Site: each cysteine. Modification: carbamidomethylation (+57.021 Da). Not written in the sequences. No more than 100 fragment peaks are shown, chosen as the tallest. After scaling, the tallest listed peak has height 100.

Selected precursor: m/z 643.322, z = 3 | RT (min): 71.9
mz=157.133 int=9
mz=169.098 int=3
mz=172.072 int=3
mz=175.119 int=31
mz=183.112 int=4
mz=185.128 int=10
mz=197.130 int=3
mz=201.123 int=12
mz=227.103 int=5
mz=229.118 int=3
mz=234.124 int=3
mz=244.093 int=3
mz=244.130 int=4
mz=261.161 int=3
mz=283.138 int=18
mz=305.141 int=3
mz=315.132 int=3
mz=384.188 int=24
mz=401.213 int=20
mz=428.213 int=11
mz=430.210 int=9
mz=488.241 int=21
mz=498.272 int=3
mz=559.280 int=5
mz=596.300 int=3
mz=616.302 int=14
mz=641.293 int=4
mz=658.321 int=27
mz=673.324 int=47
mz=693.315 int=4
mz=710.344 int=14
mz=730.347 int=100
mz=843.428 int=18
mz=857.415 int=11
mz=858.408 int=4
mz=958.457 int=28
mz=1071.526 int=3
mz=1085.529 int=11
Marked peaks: 175.119: y(1), 401.213: y(3), 488.241: y(4), 559.280: y(5), 616.302: y(6), 673.324: y(7), 730.347: y(8), 843.428: y(9), 958.457: y(10), 1071.526: y(11), 185.128: b(2), 428.213: b(5), 596.300: b(7), 710.344: b(8), 857.415: b(9), 1085.529: b(11), 384.188: y(3)-NH3, 658.321: y(13)-NH3^2, 693.315: b(8)-NH3, 157.133: a(2), 169.098: internal PA, 172.072: internal GGG, 201.123: internal LD-CO, 227.103: internal EP, 229.118: internal LD, 244.093: internal GGE, 283.138: internal PAN, 315.132: internal AGGE, 430.210: internal PANF
Sequences that fit:
- LAGGEPANFLDIGGGASPER - 0.99
PTMs: none | Calculated mass: 1926.9436 Da | Bond coverage: 14 of 19 | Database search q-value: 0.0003 | Stretches of unproven order: L1-A2, G3-E5, P6-A7, P18-E19

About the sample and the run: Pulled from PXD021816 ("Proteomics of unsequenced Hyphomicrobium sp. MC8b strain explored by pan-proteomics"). The sample analysed here came from Hyphomicrobium sp. MC8b. Differential label-free shotgun proteomics of the unsequenced dichloromethane-degrading bacterium Hyphomicrobium sp. MC8b grown with dichloromethane or methanol as sole carbon source (five biological replicates each in the study), searched against a pan-proteome database of 13 Hyphomicrobium genomes. The aim was to identify proteins needed for dichloromethane degradation, notably the DcmA dehalogenase. The proteins were cleaved with trypsin. The measurements were made on Q Exactive HF.